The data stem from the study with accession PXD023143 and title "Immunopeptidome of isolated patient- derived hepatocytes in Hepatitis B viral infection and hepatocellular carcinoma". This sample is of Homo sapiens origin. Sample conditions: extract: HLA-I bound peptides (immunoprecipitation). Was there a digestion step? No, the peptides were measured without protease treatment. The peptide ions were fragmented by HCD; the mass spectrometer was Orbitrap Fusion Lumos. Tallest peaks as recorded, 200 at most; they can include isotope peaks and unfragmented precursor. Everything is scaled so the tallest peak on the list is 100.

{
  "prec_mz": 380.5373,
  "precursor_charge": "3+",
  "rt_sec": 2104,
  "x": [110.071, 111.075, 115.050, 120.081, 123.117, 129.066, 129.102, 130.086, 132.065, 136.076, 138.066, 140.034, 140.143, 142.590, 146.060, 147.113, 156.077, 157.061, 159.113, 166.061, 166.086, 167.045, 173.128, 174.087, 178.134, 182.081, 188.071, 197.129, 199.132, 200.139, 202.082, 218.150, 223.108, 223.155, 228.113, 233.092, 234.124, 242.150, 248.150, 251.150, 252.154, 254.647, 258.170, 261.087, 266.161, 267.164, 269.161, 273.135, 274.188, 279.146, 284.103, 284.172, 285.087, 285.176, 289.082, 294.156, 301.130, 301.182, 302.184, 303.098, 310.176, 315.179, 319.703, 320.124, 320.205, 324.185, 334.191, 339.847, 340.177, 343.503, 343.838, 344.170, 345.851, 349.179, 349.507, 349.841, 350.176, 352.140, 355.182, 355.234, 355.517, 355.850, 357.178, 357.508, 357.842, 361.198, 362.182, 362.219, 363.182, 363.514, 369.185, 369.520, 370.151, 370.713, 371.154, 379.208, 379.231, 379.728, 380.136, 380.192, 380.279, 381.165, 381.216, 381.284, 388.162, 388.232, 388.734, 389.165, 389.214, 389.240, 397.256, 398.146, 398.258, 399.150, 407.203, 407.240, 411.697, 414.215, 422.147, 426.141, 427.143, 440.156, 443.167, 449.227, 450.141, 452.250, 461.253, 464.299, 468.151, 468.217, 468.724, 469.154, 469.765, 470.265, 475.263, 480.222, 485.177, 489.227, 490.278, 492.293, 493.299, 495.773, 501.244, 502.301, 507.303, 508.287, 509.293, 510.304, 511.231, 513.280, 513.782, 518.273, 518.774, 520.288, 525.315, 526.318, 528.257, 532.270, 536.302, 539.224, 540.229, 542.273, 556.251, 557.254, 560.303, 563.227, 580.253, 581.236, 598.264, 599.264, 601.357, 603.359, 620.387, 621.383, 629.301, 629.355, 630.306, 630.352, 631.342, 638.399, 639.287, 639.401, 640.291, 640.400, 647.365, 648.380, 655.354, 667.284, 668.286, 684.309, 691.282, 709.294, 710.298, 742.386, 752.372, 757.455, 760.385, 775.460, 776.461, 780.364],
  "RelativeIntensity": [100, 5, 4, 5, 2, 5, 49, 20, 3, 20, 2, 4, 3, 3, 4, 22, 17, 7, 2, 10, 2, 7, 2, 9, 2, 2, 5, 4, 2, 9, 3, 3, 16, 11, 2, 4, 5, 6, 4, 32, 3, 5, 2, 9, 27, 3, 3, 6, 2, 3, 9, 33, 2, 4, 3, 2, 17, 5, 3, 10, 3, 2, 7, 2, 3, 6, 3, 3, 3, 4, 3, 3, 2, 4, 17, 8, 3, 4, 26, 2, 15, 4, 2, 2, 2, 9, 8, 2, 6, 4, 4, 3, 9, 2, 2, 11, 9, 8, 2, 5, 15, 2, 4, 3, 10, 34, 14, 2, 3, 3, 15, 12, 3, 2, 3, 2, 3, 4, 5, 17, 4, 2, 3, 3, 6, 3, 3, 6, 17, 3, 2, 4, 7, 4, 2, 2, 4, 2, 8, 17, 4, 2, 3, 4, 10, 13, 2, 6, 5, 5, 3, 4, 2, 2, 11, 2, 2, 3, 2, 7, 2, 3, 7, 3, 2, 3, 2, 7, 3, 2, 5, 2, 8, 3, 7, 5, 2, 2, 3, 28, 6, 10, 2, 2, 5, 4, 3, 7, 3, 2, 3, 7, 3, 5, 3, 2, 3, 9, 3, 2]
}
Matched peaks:
147.113: y1 +K
284.172: y2 +H
142.590: y2(2+)
397.256: y3 +I
199.132: y3(2+)
525.315: y4 +Q
638.399: y5 +L
319.703: y5(2+)
775.460: y6 +H
388.232: y6(2+)
469.765: y7(2+) +Y
513.280: y8(2+) +S
202.082: b2 +NS
129.102: y1-H2O
130.086: y1-NH3
266.161: y2-H2O
507.303: y4-H2O
508.287: y4-NH3
254.647: y4-NH3(2+)
461.253: y7-NH3(2+)
485.177: b4-NH3
598.264: b5-NH3
174.087: a2
355.234: internal LQI
370.151: internal SYH-H2O
379.208: internal HLQ
388.162: internal SYH
414.215: internal YHL
492.293: internal HLQI
501.244: internal SYHL
542.273: internal YHLQ
110.071: imm. H
136.076: imm. Y
111.075: imm. H 13C
267.164: y2-H2O 13C
285.176: y2 13C
320.205: y5(2+) 13C
371.154: internal SYH-H2O 13C
388.734: y6(2+) 13C
389.165: internal SYH 13C
389.240: y6(2+) 13C2
398.258: y3 13C
470.265: y7(2+) 13C
493.299: internal HLQI 13C
509.293: y4-NH3 13C
513.782: y8(2+) 13C
526.318: y4 13C
599.264: b5-NH3 13C
639.401: y5 13C
640.400: y5 13C2
776.461: y6 13C
Peptide candidates: {"NSYHLQIHK": "secure, 99%"}
Calculated mass: 1138.5883 Da
Intensity explained: 44%
Backbone bonds with an ion: 8 of 8
From protein: Fibroblast growth factor 23 (FGF23, Q9GZV9)
Residues: 49-57
Taxon: Homo sapiens
Measured neutral mass: 1138.590 Da
Residues whose order the peaks leave open: none
Further peaks fit a co-eluting peptide: KLHEEIDRV [z=3] - y2 274.188, y3 389.214, y4 502.301, y5 631.342, y6 760.385